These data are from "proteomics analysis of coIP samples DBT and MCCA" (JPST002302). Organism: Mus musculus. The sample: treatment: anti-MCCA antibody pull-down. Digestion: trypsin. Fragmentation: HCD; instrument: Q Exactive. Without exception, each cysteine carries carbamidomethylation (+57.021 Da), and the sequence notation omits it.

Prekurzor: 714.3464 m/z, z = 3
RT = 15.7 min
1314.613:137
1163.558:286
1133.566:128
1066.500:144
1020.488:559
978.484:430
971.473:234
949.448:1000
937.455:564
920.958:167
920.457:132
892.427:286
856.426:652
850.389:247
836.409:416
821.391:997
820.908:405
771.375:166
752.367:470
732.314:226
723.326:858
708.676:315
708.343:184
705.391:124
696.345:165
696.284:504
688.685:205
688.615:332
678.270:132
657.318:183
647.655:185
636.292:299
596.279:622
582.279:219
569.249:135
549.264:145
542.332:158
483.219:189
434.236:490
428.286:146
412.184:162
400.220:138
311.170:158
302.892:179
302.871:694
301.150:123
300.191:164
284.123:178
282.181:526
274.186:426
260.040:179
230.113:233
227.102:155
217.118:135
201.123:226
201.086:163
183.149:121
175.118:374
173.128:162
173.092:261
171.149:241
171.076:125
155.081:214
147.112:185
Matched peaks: 175.118 (y1 +R); 434.236 (y4 +AST); 549.264 (y5 +D); 636.292 (y6 +S); 723.326 (y7 +S); 836.409 (y8 +L); 937.455 (y9 +T); 1066.500 (y10 +E); 1163.558 (y11 +P); 582.279 (y11 2+); 771.375 (y14 2+ +LD[+21.9819]K); 820.908 (y15 2+ +V); 856.426 (y16 2+ +A); 920.457 (y17 2+ +Q); 647.655 (y18 3+ +T); 201.086 (b2 +EA); 850.389 (b8); 978.484 (b9 +K); 284.123 (b3-H2O); 412.184 (b4-H2O); 483.219 (b5-H2O); 173.092 (a2); 708.343 (precursor-H2O 3+); 708.676 (precursor-NH3 3+); 301.150 (int. ATQ); 400.220 (int. TQAV); 920.958 (y17 2+ isotope)
Putative IDs:
1. EATQAVLDKPETLSSDASTR and a sodium ion in place of a proton (+21.982 Da), position not fixed by the fragments: strong, 90%
From protein: Very long-chain specific acyl-CoA dehydrogenase, mitochondrial (Acadvl, P50544)
Protein positions: 44-63
Precursor neutral mass: 2140.017 Da